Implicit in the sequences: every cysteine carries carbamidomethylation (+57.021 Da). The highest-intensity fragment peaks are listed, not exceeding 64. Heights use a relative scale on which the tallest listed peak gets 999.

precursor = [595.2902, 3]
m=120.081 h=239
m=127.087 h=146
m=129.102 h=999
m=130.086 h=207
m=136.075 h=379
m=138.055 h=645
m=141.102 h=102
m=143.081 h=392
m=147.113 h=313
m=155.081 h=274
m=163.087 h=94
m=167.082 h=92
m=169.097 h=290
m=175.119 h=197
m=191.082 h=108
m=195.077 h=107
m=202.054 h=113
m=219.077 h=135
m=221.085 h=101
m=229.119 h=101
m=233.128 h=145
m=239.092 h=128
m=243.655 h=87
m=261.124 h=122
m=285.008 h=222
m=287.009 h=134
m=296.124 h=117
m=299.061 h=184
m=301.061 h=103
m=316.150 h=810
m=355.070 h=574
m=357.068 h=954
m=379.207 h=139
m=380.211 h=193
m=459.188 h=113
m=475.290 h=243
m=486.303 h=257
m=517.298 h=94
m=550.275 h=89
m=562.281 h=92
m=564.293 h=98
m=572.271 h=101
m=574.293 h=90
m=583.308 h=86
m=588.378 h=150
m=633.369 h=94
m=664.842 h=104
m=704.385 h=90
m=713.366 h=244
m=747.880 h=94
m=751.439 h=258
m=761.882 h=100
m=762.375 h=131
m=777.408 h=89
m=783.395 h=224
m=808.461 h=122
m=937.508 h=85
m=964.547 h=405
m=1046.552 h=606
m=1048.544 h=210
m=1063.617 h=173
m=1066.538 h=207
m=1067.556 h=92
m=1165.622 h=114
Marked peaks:
ion	m/z
y_1	147.113
y_4	517.298
y_6	808.461
y_7	937.508
y_8	1066.538
y_9	1165.622
y_9(2+)	583.308
y_10(2+)	664.842
y_11(2+)	713.366
y_12(2+)	747.880
y_13(2+)	783.395
b_2	219.077
y_1-18	129.102
y_1-17	130.086
y_8-18	1048.544
b_2-64	155.081
a_2	191.082
immonium Y	136.075
Possible sequences:
  AM[Oxidation]AS[Dehydrated]PYVEEYKEQLK (90%)
Modified residues: oxidation on M2 and dehydration on S4
Molecular formula: C80H122N18O26S
Calculated mass: 1782.8498 Da
Precursor mass error: -0.6 ppm
Intensity explained: 29%
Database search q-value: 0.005
Protein: Apolipoprotein A-I (LOC127362115, A0A8P4GDQ8)
Position in protein: 203-217
Organism: Dicentrarchus labrax
Precursor neutral mass: 1782.849 Da

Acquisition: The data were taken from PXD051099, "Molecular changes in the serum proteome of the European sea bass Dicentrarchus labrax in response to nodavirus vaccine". Sample organism: Dicentrarchus labrax. Conditions of this sample: material: blood serum. Digestion protease: trypsin. The peptides were measured on Orbitrap Exploris 480.